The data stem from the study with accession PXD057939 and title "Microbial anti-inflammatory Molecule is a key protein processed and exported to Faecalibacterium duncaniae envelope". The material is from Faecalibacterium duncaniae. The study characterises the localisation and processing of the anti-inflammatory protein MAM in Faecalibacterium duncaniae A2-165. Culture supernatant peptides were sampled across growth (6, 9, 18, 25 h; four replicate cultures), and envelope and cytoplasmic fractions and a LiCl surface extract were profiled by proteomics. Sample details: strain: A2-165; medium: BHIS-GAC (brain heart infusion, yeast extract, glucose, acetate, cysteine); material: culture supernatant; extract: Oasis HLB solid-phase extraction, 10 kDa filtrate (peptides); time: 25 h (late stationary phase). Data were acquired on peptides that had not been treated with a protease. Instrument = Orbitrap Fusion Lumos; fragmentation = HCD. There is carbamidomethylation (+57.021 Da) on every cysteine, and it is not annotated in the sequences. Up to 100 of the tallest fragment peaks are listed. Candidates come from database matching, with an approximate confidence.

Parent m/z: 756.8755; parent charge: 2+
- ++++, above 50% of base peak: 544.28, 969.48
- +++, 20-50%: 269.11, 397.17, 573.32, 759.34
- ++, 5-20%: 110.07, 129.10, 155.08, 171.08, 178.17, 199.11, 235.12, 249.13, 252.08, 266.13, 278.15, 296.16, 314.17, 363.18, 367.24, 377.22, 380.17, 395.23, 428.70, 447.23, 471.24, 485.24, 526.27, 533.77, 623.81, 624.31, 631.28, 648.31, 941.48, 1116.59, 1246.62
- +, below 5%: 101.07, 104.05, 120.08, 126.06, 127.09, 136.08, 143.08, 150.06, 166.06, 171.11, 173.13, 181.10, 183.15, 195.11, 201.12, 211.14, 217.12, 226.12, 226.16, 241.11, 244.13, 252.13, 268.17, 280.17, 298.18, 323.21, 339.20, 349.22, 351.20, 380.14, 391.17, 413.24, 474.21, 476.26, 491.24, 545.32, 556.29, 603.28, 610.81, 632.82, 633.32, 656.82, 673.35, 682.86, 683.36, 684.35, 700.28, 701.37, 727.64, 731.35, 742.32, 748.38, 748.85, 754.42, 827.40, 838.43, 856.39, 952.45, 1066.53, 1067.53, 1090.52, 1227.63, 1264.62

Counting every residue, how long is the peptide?
Peptide length = 13 residues.

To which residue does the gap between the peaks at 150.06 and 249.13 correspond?
Subtraction gives 99.07, which matches the residue mass of valine (V) (99.07).

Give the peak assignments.
y5 (544.28) | b8 (969.48) | b2 (269.11) | b6 (759.34) | b3 (397.17) | PHQPL internal (573.32) | PPT-H2O internal (278.15) | PPT internal (296.16) | HQP internal (363.18) | b8++ (485.24) | PPTV internal (395.23) | a8 (941.48) | y4 (447.23) | PH internal (235.12) | b6++ (380.17) | y2 (249.13) | b9++ (533.77) | b5 (631.28) | imm H (110.07) | y10 (1116.59) | y5-H2O (526.27) | b11-H2O++ M+1 (624.31) | HQ internal (266.13) | b11-H2O++ (623.81) | b7++ (428.70) | b11-H2O (1246.62) | PT internal (199.11) | y1 (150.06) | PTV-H2O internal (280.17) | b8-NH3 (952.45) | b7 (856.39) | b11++ M+1 (633.32) | QP internal (226.12) | y7 (754.42) | PP internal (195.11) | PT-H2O internal (181.10) | TV internal (201.12) | PL-CO internal (183.15) | b11++ (632.82) | y11-NH3 (1227.63) | a6 (731.35) | QPL internal (339.20) | PTV internal (298.18) | QPHQ internal (491.24) | b12-H2O++ (673.35) | PL internal (211.14) | PT-CO internal (171.11) | TV-CO internal (173.13) | a2 (241.11) | b9 M+1 (1067.53) | b9 (1066.53) | imm Q (101.07) | b3-NH3 (380.14) | HQPL internal (476.26) | a5 (603.28) | b11 (1264.62) | imm M (104.05)

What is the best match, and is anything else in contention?
MHQPHQPLPPTVM [secure]

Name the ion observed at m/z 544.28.
m/z 544.28 is identified as y5, representing the last 5 residues (PPTVM), charge 1+.

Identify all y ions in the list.
y1, y2, y4, y5, y7 and y10.

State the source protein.
Beta-casein (CSN2, P02666, Bos taurus), residues 159 to 171.

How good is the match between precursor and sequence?
Since the calculated m/z is 756.8761, the error works out to -0.8 ppm.